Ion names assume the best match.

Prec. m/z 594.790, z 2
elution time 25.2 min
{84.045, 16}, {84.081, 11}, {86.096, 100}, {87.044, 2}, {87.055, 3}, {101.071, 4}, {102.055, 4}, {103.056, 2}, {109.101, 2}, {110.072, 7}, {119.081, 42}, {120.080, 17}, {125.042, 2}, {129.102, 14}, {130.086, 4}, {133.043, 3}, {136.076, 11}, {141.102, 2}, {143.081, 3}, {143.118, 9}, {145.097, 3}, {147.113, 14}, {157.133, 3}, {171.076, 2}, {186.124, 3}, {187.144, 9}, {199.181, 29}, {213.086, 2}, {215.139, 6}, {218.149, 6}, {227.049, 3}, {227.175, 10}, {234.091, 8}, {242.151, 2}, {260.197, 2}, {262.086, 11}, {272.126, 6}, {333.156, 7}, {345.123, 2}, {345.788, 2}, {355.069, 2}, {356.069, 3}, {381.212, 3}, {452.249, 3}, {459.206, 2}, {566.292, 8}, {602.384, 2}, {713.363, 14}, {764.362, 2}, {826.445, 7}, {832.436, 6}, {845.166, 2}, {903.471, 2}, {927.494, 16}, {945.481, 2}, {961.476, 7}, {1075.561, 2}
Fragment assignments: [(84.081, "imm(K-NH3)"), (86.096, "imm(L/I)"), (87.055, "imm(N)"), (120.080, "imm(F)"), (129.102, "y1-H2O"), (130.086, "y1-NH3"), (133.043, "imm(C(cam))"), (136.076, "imm(Y)"), (147.113, "y1"), (187.144, "internal TL-CO"), (215.139, "internal TL"), (218.149, "y2"), (234.091, "a2"), (262.086, "b2"), (333.156, "internal FNA"), (345.123, "b3-H2O"), (381.212, "y3"), (452.249, "y4"), (566.292, "y5"), (713.363, "y6"), (826.445, "y7"), (927.494, "y8")]
Putative peptide: TC[+57.0215]TLFNAYAK
Estimated probability: 99%
Modifications: carbamidomethylation on C2 | Molecular formula: C53H81N13O16S | Share of listed intensity explained: 59% | Backbone bonds with an ion: 8 of 9

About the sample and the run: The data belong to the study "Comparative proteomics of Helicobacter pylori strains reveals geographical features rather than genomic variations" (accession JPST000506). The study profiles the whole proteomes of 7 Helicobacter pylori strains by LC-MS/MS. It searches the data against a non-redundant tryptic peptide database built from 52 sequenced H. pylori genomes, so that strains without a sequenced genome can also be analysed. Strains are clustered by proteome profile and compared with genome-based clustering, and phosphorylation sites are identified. Sample conditions: organism: Helicobacter pylori. Enzyme used for proteolysis: trypsin.